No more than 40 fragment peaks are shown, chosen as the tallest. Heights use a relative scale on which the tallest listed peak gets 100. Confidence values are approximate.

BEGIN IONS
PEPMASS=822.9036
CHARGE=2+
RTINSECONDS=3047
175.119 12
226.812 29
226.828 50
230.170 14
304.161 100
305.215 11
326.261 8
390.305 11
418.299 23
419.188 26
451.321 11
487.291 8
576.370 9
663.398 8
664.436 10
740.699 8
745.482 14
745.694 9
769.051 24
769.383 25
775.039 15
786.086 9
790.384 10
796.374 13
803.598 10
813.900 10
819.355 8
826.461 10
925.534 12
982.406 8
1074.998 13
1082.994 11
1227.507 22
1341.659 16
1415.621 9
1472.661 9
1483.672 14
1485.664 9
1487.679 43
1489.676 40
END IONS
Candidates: {"[TMTpro]-LSASYVGEDN[Deamidated]ER": 0.99}
Monoisotopic mass: 1643.7963 Da
Matched intensity: 41%
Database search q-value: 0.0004
Peak assignments: y2 304.161, y3 419.188, b1 418.299, y11 1227.507, b10 1341.659, b6 925.534, y1 175.119, a1 390.305, intact tag 305.215, p-H2O^2+ 813.900, b5 826.461, b3 576.370, y8 982.406, b4 663.398, y7 819.355

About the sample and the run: The protein sample was treated with trypsin for digestion. Spectrometer: Orbitrap Fusion Lumos.